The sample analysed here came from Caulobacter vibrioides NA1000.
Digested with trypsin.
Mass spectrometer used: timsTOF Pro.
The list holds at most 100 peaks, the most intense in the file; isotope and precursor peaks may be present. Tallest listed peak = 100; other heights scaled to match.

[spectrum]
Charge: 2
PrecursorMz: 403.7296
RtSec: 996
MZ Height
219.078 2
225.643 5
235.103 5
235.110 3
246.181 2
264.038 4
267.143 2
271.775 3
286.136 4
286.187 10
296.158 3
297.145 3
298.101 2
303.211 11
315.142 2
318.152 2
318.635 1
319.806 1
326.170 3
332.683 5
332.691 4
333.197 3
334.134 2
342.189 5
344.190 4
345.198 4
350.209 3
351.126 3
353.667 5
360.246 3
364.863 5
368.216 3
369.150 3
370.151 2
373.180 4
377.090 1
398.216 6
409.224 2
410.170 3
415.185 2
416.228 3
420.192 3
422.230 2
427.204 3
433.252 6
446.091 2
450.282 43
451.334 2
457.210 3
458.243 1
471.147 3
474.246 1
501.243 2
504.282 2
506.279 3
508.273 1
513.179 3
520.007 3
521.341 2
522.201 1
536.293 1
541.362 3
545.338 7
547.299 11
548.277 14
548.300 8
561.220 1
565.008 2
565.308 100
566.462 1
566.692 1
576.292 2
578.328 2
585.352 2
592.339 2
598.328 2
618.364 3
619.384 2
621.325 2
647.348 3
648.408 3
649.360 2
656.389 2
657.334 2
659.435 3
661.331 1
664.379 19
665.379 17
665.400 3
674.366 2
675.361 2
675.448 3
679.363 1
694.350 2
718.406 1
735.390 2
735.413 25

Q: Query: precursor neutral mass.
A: 805.445 Da, the result of (m/z minus 1.00728) times 2.

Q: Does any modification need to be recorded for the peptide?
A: None to report.

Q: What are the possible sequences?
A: AAVDFKR
Confidence in the match: high
Alternatives: nothing close

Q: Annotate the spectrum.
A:
mz,ion
303.211,y2 +KR
450.282,y3 +F
565.308,y4 +D
664.379,y5 +V
332.691,y5^2+
735.413,y6 +A
286.187,y2-NH3
433.252,y3-NH3
547.299,y4-H2O
548.277,y4-NH3
647.348,y5-NH3
548.300,y4-H2O isotope
665.379,y5 isotope

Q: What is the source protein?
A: O-antigen polymerase (CCNA_00164, A0A0H3C5B6), residues 541 to 547.

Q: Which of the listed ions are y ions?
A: y2, y3, y4, y5 and y6.

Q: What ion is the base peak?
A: At m/z 565.308: y4, corresponding to the last 4 residues (DFKR), charge 1+.